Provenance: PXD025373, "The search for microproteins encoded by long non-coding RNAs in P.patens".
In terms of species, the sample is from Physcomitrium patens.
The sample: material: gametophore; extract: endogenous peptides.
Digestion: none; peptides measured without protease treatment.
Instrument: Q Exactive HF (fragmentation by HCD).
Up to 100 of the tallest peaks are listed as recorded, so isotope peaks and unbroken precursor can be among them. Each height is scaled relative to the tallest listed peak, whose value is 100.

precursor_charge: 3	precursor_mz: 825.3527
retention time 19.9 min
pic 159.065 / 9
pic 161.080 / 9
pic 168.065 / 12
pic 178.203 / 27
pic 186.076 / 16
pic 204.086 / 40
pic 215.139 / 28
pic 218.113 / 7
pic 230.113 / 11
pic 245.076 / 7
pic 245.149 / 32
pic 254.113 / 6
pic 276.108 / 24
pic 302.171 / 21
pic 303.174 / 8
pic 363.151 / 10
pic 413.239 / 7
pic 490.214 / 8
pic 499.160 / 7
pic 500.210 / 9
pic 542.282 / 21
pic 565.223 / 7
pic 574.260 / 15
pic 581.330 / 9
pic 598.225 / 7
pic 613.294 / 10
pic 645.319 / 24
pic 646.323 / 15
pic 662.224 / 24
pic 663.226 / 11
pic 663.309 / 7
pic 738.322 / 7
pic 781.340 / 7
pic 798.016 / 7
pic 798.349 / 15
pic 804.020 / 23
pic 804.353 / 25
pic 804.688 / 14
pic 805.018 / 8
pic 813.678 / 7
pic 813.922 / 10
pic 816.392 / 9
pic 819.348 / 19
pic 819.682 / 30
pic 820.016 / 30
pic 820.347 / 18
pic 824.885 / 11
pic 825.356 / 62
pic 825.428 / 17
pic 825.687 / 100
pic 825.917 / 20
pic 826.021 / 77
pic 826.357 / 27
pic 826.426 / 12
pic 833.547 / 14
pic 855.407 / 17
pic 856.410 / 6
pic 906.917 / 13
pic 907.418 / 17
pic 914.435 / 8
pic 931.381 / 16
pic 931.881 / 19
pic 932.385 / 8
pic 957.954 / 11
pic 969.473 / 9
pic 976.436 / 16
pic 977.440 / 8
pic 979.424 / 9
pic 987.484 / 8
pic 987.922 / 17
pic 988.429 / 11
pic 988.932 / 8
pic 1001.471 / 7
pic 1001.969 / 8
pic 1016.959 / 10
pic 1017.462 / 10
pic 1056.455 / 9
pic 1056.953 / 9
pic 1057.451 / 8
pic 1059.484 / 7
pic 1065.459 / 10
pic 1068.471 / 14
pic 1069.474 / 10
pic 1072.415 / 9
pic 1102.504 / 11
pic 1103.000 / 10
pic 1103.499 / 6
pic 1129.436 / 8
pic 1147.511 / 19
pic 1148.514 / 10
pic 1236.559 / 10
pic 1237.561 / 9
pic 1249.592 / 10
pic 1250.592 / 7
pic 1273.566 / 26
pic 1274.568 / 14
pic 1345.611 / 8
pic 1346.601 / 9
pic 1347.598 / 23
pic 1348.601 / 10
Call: [Acetyl]-M[Oxidation]DHGYPANQGPTPAHNDIHTQD
Assignment confidence: 99%
Mods: acetylation on the N-terminus and oxidation on M1
Elemental formula: C103H148N32O38S
Cleavages seen: 10 of 21
Source protein: GRAM domain-containing protein (LOC112274821, A0A2K1IMD1)
Neutral mass: 2473.036 Da
Stretches of unproven order: M1-H3, P6-Q9, P11-T12, P13-A14, H15-D17, T20-D22
Fragment matches: 245.076 is y2-NH3; 363.151 is y3; 490.214 is y8 2+; 499.160 is b4; 500.210 is y4; 565.223 is b10 2+; 574.260 is y10 2+; 598.225 is b5-CH4SO; 613.294 is y5; 662.224 is b5; 663.226 is b5 isotope; 804.020 is precursor-CH4SO 3+; 804.353 is precursor-CH4SO 3+ isotope; 804.688 is precursor-CH4SO 3+ 2nd isotope; 805.018 is precursor-CH4SO 3+ 3rd isotope; 819.348 is precursor-H2O 3+; 819.682 is precursor-H2O 3+ isotope; 820.016 is precursor-H2O 3+ 2nd isotope; 820.347 is precursor-H2O 3+ 3rd isotope; 825.356 is precursor 3+; 825.687 is precursor 3+ isotope; 826.021 is precursor 3+ 2nd isotope; 826.357 is precursor 3+ 3rd isotope; 906.917 is y17 2+; 907.418 is y17 2+ isotope; 931.381 is b17 2+; 931.881 is b17 2+ isotope; 932.385 is b17 2+ 2nd isotope; 979.424 is y8; 987.922 is b18 2+; 988.429 is b18 2+ isotope; 988.932 is b18 2+ 2nd isotope; 1016.959 is y19 2+; 1017.462 is y19 2+ isotope; 1056.455 is b19 2+; 1056.953 is b19 2+ isotope; 1057.451 is b19 2+ 2nd isotope; 1072.415 is b9; 1129.436 is b10; 1147.511 is y10; 1148.514 is y10 isotope; 1345.611 is y12